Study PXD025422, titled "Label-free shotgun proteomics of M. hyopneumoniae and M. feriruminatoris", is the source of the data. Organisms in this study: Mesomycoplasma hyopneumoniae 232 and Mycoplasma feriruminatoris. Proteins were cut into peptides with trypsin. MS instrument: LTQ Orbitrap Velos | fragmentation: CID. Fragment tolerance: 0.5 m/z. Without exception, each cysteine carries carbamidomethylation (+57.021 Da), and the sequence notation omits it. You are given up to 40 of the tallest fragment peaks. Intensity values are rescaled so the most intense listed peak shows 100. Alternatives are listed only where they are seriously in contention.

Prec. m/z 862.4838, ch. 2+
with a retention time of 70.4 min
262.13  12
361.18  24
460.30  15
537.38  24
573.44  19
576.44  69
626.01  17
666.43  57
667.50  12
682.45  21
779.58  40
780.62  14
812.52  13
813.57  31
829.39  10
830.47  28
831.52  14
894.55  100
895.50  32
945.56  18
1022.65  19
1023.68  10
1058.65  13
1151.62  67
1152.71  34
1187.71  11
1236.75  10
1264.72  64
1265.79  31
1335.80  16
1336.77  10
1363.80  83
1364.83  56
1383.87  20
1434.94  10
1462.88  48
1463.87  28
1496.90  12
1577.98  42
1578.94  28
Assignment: ARIPVEIDQELVVDK
Confidence: near certain, 99%
Mass error: +0.8 ppm; Bonds covered: 12 of 14; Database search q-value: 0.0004; From protein: Protein NrdI (nrdI, Q601P4); Organism: Mesomycoplasma hyopneumoniae; Observed mass: 1722.953 Da; Residues whose order the peaks leave open: A1-R2, P4-V5
Marked peaks: 894.55: b8, 1363.80: b12, 576.44: b10²⁺, 1151.62: b10, 1264.72: b11, 666.43: b6, 1364.83: b12 M+1, 1462.88: b13, 1577.98: b14, 779.58: b7, 1152.71: b10 M+1, 895.50: b8 M+1, 1265.79: b11 M+1, 1463.87: b13 M+1, 1578.94: b14 M+1, 830.47: y7, 537.38: b5, 361.18: y3, 682.45: b12²⁺, 1383.87: y12, 573.44: y5, 1022.65: b9, 945.56: y8, 1335.80: a12, 460.30: y4, 831.52: y7 M+1, 780.62: b7 M+1, 812.52: y7-H2O, 1058.65: y9, 262.13: y2, 1496.90: y13, 667.50: b6 M+1, 1187.71: y10, 1236.75: a11, 1023.68: b9 M+1